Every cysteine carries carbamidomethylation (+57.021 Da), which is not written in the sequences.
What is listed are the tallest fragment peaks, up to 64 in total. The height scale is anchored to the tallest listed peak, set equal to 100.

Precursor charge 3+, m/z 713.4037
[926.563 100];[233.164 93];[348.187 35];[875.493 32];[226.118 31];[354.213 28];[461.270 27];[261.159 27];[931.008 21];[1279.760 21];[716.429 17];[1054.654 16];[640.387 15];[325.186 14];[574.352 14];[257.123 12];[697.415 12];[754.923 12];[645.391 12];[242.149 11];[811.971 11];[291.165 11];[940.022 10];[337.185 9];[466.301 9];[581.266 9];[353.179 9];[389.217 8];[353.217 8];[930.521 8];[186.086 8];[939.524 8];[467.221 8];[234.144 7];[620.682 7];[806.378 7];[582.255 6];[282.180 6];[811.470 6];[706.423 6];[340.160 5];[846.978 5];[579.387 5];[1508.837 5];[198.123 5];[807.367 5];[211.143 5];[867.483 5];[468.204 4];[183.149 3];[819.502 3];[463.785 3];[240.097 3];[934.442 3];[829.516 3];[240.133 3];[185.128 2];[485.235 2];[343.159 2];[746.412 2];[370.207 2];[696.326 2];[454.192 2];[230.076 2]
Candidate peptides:
#1 FLQGAIDNPQKPLAAIIGGSK (confidence 99%)
Modified residues: none
Theoretical neutral mass: 2137.1895 Da
Precursor mass error: -0.1 ppm
Bonds covered: 17 of 20
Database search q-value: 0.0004
Neutral mass: 2137.189 Da
Assignments: int PL-CO 183.149; int AI 185.128; int QG 186.086; int PQ-CO 198.123; int PL 211.143; int PQ 226.118; int DN 230.076; a2 233.164; y2 234.144; int LQ 242.149; int QGA 257.123; b2 261.159; int PLA 282.180; y3 291.165; int NPQ 340.160; int IDN 343.159; y4 348.187; int PLAA 353.217; int PQK 354.213; int LQGA 370.207; b3 389.217; y5 461.270; y10(2+) 463.785; int PLAAI 466.301; y6 574.352; int PLAAII 579.387; y13(2+) 640.387; y7 645.391; y14(2+) 697.415; y8 716.429; y15-NH3(2+) 746.412; y15(2+) 754.923; y16(2+) 811.470; y16(2+) M+1 811.971; y9 829.516; y17(2+) 846.978; y18(2+) 875.493; y10 926.563; y19-H2O(2+) 930.521; y19-NH3(2+) 931.008; y19(2+) 939.524; y19(2+) M+1 940.022; y11 1054.654; y13 1279.760; y15 1508.837

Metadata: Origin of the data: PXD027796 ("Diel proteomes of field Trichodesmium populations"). Experimental condition: organism: Trichodesmium; material: colonies of mixed morphology; setting: open ocean surface, subtropical Atlantic; extract: SDS protein extract, tryptic digest. The protein sample was treated with trypsin for digestion. For these measurements the instrument was Q Exactive HF.